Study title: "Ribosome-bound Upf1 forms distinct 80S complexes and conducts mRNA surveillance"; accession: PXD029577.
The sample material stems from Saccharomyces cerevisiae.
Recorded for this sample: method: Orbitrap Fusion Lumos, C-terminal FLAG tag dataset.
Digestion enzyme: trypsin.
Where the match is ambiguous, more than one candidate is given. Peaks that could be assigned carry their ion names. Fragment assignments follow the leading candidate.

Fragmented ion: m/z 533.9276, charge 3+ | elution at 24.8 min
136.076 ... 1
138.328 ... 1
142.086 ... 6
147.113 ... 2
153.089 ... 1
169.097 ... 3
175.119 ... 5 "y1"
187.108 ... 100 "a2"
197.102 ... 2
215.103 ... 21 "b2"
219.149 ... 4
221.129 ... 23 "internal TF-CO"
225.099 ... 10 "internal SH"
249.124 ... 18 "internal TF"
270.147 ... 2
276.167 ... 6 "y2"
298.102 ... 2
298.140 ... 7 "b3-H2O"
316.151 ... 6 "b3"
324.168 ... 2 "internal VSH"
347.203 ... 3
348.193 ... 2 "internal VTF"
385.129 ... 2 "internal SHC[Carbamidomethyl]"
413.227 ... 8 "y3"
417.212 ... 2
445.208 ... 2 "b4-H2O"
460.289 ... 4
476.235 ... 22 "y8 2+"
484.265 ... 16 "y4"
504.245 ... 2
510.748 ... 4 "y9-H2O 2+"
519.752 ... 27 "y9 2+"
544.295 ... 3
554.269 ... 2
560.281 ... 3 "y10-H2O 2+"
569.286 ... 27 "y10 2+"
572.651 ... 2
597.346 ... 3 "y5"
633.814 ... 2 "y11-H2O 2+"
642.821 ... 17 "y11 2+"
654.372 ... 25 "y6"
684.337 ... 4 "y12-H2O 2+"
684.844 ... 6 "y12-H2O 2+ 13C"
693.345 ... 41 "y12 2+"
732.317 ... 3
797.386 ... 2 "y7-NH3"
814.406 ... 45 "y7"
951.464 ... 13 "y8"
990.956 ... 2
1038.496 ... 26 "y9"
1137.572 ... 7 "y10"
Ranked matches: {"DVTFVSHC[Carbamidomethyl]GIAHTR": 0.99}
Mods: carbamidomethylation on C8
Theoretical neutral mass: 1598.7624 Da
Error: -0.9 ppm
Backbone bonds with an ion: 12 of 13
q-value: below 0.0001
Source protein: Glutamine--fructose-6-phosphate aminotransferase [isomerizing] (GFA1, P14742)
Measured neutral mass: 1598.761 Da